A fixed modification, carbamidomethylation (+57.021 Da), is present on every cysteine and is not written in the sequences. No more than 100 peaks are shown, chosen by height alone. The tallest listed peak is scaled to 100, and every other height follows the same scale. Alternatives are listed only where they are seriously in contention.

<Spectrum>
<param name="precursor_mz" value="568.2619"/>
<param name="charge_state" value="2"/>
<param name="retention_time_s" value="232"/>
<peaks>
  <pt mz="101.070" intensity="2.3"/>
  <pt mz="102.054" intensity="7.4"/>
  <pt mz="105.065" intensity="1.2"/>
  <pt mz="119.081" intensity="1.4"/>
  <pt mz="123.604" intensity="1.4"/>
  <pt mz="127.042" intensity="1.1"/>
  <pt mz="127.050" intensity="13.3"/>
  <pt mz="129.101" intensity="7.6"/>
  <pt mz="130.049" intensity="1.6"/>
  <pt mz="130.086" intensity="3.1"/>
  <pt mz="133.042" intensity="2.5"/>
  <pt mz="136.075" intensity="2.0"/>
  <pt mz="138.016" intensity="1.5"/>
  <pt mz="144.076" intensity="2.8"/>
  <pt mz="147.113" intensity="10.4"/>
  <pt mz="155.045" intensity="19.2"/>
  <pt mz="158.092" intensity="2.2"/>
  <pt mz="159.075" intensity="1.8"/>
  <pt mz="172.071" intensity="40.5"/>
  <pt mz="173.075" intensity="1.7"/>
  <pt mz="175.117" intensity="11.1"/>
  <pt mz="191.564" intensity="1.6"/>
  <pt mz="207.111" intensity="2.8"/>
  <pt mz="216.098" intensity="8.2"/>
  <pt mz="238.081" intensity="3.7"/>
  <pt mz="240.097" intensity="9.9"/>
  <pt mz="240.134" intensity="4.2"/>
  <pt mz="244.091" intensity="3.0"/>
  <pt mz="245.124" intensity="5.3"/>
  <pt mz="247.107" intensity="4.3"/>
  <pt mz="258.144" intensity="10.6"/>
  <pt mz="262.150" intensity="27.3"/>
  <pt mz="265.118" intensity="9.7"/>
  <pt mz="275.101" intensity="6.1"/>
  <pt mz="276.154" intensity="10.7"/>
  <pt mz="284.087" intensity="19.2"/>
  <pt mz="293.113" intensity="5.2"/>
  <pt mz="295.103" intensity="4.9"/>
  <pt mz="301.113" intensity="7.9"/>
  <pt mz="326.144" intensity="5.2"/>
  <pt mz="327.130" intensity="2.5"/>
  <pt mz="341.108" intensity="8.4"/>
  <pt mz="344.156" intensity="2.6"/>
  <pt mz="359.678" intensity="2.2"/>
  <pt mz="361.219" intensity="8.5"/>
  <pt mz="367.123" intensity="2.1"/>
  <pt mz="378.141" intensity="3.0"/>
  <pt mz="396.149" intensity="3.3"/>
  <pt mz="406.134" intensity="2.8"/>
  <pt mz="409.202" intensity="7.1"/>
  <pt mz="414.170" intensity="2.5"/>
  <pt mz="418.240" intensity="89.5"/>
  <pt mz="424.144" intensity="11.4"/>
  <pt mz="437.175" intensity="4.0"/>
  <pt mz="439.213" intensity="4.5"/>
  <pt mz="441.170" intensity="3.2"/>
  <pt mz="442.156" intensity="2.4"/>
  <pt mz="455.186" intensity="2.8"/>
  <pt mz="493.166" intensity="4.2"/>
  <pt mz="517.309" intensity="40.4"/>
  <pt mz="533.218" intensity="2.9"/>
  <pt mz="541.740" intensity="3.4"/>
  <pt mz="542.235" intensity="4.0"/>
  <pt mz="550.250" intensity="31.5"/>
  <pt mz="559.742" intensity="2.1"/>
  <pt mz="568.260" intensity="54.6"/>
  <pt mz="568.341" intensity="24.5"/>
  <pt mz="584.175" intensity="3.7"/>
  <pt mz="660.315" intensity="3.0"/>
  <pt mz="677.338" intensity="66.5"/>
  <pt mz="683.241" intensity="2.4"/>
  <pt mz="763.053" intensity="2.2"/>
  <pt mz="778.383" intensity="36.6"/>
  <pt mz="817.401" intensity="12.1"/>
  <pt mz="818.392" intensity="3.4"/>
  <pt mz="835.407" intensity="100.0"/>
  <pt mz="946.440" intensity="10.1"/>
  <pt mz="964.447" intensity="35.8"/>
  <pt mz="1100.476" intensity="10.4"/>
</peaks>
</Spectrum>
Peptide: GNEGTCVGVSR, 0.99
Mods: only the fixed ones; Monoisotopic mass: 1134.5088 Da; Mass error: +0.4 ppm; Matched intensity: 71%; Bond coverage: 9 of 10
Peaks accounted for: 175.117 (y1); 262.150 (y2); 361.219 (y3); 418.240 (y4); 517.309 (y5); 677.338 (y6); 778.383 (y7); 835.407 (y8); 964.447 (y9); 172.071 (b2); 301.113 (b3); 158.092 (y1-17); 245.124 (y2-17); 660.315 (y6-17); 817.401 (y8-18); 409.202 (y8-18^2); 946.440 (y9-18); 155.045 (b2-17); 284.087 (b3-17); 341.108 (b4-17); 441.170 (b5-18); 442.156 (b5-17); 144.076 (a2); 559.742 (parent-17^2); 568.260 (parent^2); 159.075 (internal GT); 216.098 (internal NE-28); 244.091 (internal NE); 102.054 (immonium E); 133.042 (immonium C(cam)); 173.075 (b2+i)

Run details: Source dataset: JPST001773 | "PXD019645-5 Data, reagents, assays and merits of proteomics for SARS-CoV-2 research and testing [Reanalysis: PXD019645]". Enzyme used for proteolysis: trypsin. What were the spectra measured on? Orbitrap Fusion Lumos.